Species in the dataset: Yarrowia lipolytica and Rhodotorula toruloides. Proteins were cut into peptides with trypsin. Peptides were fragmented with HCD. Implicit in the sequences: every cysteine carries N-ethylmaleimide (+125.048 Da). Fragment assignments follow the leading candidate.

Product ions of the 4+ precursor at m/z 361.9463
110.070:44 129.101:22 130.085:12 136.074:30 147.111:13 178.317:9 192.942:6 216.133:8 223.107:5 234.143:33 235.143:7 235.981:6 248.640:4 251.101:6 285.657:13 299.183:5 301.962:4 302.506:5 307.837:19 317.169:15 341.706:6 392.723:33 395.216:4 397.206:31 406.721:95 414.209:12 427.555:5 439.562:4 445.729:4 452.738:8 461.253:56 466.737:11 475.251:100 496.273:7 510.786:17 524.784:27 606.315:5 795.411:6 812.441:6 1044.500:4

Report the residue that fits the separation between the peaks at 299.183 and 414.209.
With a residue mass of 115.027, aspartate (D) matches the gap of 115.026.

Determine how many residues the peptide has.
Number of residues: 12.

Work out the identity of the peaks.
147.11	y(1) +K
234.14	y(2) +S
397.21	y(3) +Y
496.27	y(4) +V
248.64	y(4) 2+
317.17	y(5) 2+ +H
299.18	b(3) +RAA
414.21	b(4) +D
285.66	b(5) 2+ +R
812.44	b(7) +IE
406.72	b(7) 2+
475.25	b(8) 2+ +H
524.78	b(9) 2+ +V
606.32	b(10) 2+ +Y
129.10	y(1)-H2O
130.09	y(1)-NH3
216.13	y(2)-H2O
795.41	b(7)-NH3
466.74	b(8)-NH3 2+
223.11	int(YS-CO)
251.10	int(YS)
110.07	H immonium
136.07	Y immonium

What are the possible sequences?
RAADRIEHVYSK
Confidence: firm

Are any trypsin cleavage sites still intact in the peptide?
2, on the C-terminal side of R1 and R5.

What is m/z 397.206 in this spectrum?
At m/z 397.206: y(3), corresponding to the last 3 residues (YSK), charge 1+.

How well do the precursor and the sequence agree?
The deviation from the calculated m/z of 361.9468 is -1.5 ppm.